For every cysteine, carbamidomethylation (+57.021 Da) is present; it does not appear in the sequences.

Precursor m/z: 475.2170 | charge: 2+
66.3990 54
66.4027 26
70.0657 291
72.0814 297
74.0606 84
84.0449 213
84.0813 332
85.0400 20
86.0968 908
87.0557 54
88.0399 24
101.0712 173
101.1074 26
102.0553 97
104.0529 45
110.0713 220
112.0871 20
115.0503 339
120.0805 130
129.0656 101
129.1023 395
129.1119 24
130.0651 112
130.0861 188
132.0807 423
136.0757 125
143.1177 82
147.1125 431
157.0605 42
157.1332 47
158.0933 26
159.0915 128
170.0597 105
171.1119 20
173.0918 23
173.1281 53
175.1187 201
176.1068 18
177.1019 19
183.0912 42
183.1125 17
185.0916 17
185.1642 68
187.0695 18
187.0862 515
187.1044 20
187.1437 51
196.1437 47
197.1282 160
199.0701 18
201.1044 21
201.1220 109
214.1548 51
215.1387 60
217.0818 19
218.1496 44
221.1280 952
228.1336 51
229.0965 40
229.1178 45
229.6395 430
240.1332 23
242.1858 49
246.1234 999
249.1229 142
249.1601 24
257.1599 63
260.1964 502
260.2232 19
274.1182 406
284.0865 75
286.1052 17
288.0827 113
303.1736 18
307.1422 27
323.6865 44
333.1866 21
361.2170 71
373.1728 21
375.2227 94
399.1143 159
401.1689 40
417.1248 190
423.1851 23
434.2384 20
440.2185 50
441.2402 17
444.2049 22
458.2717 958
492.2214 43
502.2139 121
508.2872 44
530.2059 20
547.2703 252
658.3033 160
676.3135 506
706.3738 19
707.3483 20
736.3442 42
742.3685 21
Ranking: {"SWEGDDIK": "confident, 98%"}
Elemental formula: C41H60N10O16
Precursor mass error: +0.6 ppm
Backbone bonds with an ion: 5 of 7
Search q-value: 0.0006
Protein match: Rho guanine nucleotide exchange factor 7 (Arhgef7, Q9ES28)
Species: Mus musculus
Ions assigned:
84.04	imm(E-H2O)
84.08	imm(K-NH3)
86.10	imm(L/I)
88.04	imm(D)
101.11	imm(K)
102.06	imm(E)
129.10	y1-H2O
130.09	y1-NH3
147.11	y1
159.09	imm(W)
242.19	y2-H2O
246.12	a2
260.20	y2
274.12	b2
288.08	GDD internal
375.22	y3
401.17	GDDI internal
417.12	EGDD internal
423.19	y7-NH3 2+
547.27	y5
658.30	y6-H2O
676.31	y6

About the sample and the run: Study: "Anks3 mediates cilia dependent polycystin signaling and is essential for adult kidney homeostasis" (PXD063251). The analysed material came from Mus musculus. Sample conditions: strain: Pkd1 flox/flox; Pax8rtTA; TetOCre; material: primary kidney cell culture; extract: anti-Anks3 immunoprecipitate, 75 kDa gel band. Proteolysis was carried out with trypsin. Instrument: Q Exactive Plus.